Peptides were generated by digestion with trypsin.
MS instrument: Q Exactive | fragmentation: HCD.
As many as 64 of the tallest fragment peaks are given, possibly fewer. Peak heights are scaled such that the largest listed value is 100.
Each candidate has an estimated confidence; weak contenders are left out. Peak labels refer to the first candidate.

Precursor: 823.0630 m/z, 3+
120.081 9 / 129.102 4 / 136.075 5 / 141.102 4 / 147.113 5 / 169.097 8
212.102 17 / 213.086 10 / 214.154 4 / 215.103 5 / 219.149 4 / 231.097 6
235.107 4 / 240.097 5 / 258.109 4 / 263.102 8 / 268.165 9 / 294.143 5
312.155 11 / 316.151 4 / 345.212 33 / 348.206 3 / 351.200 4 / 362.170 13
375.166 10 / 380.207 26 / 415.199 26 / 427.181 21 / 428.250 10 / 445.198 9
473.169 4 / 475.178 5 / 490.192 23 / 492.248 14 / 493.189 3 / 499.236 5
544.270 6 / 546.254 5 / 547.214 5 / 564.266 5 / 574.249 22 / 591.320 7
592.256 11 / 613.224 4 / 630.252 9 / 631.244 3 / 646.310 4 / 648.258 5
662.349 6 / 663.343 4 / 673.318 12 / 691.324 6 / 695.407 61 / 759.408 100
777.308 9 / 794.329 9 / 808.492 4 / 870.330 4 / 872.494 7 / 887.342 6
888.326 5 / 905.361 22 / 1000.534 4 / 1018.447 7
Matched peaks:
120.081 → immonium F
129.102 → y1-H2O
136.075 → immonium Y
141.102 → internal-PA-CO
147.113 → y1
169.097 → internal-PA
212.102 → internal-PN
213.086 → b2-H2O
215.103 → internal-VD
231.097 → b2
235.107 → internal-DF-CO
240.097 → internal-EQ-H2O
258.109 → internal-EQ
263.102 → internal-DF
268.165 → internal-PAV
312.155 → b3-H2O
316.151 → internal-TVD
345.212 → y3
348.206 → y7-CH4SO 2+
362.170 → internal-VDF
375.166 → internal-PNY
380.207 → y7 2+
415.199 → internal-PAVM[+15.9949]
427.181 → b4-H2O
428.250 → y4-CH4SO
445.198 → b4
490.192 → internal-PNYD
492.248 → y4
547.214 → internal-PNYDG
564.266 → a5
574.249 → b5-H2O
591.320 → y5
592.256 → b5
648.258 → internal-PNYDGT
662.349 → y6
673.318 → b6-H2O
691.324 → b6
695.407 → y7-CH4SO
759.408 → y7
808.492 → y8-CH4SO
872.494 → y8
1000.534 → y9
Matches:
#1 ETVDFVPNYDGTEQIPAVM[+15.9949]PTK, 99%
Formula: C109H167N25O38S
Theoretical neutral mass: 2466.1625 Da
Explained intensity: 81%
Cleavages seen: 12 of 21
Measured neutral mass: 2466.167 Da
Residues whose order the peaks leave open: E1-T2, V3-D4, P7-E13, P20-T21